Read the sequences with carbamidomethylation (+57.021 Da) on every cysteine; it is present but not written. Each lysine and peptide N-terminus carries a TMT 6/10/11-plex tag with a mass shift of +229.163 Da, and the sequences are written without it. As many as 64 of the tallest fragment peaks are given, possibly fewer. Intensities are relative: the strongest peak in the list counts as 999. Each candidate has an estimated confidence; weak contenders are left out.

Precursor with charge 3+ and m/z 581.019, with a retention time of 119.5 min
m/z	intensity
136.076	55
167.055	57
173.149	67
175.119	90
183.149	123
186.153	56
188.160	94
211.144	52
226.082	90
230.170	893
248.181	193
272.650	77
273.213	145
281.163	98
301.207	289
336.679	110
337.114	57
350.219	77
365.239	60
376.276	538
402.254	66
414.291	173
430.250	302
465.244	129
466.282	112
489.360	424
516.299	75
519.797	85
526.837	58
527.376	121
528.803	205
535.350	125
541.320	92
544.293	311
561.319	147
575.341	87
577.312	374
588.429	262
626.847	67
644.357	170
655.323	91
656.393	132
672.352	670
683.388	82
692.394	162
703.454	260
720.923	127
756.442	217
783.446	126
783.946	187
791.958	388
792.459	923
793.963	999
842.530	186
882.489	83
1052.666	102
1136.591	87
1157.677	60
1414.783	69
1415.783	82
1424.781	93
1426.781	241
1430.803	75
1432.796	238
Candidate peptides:
1. AENQPIRDVLK	0.99
PTMs: only the fixed ones | Calculated mass: 1740.0300 Da | Explained intensity: 50% | Organism: Homo sapiens | Observed mass: 1740.035 Da | Order not fixed by the main ion series: P5-I6
Identified fragments:
183.15	internal PI-CO
211.14	internal PI
230.17	whole tag
273.21	a1
301.21	b1
376.28	y1
402.25	a2
430.25	b2
489.36	y2
516.30	a3
519.80	b7++
526.84	y7-NH3++
535.35	y7++
544.29	b3
575.34	p-NH3+++
577.31	b8++
588.43	y3
626.85	b9++
644.36	a4
655.32	b4-NH3
672.35	b4
683.39	b10++
703.45	y4
720.92	y10++
842.53	y5-NH3
882.49	b6
1052.67	y7-NH3
1136.59	b8-NH3

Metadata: Species sampled: Homo sapiens. Recorded for this sample: material: lung tissue; clinical group: never-smoker lung adenocarcinoma without EGFR or ALK alteration; extract: tryptic peptides, high-pH reversed-phase fraction, global proteome; fraction: 15. Protease for the digest: trypsin. Spectra were acquired by HCD fragmentation; the instrument was Q Exactive.